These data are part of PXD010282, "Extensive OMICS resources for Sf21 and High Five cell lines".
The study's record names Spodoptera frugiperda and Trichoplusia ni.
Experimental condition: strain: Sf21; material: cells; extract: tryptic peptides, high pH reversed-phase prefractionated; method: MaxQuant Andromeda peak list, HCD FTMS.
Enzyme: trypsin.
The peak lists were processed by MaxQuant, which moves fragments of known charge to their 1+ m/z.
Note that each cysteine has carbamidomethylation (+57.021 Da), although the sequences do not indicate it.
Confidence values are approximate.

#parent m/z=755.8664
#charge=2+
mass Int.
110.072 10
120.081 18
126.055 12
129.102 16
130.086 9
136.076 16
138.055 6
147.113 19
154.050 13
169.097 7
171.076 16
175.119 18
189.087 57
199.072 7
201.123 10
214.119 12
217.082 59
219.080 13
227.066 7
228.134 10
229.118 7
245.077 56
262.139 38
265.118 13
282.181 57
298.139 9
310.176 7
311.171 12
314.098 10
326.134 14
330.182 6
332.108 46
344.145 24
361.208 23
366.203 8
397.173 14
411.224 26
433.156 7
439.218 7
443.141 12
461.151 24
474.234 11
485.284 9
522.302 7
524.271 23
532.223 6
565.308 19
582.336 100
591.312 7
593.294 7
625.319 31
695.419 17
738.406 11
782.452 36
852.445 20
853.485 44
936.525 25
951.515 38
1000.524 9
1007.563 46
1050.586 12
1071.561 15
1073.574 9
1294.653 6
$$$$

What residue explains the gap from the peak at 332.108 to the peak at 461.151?
Gap 129.043: glutamate (E), residue mass 129.043.

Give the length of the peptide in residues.
Peptide length = 13 residues.

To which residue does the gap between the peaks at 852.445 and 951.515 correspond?
The residue matching the gap of 99.070 is valine (V), residue mass 99.068.

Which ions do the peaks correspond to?
147.113 (y1); 262.139 (y2); 361.208 (y3); 524.271 (y4); 625.319 (y5); 738.406 (y6); 852.445 (y7); 951.515 (y8); 1050.586 (y9); 1294.653 (y11); 217.082 (b2); 332.108 (b3); 461.151 (b4); 129.102 (y1-H2O); 130.086 (y1-NH3); 199.072 (b2-H2O); 314.098 (b3-H2O); 443.141 (b4-H2O); 189.087 (a2); 433.156 (a4); 326.134 (int. DEV-H2O); 344.145 (int. DEV); 136.076 (immonium Y)

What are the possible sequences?
SEDEVVNITYVDK, probability 99%

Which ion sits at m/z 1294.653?
m/z 1294.653: y11, the last 11 residues (DEVVNITYVDK), charge 1+.

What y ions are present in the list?
y1, y2, y3, y4, y5, y6, y7, y8, y9 and y11.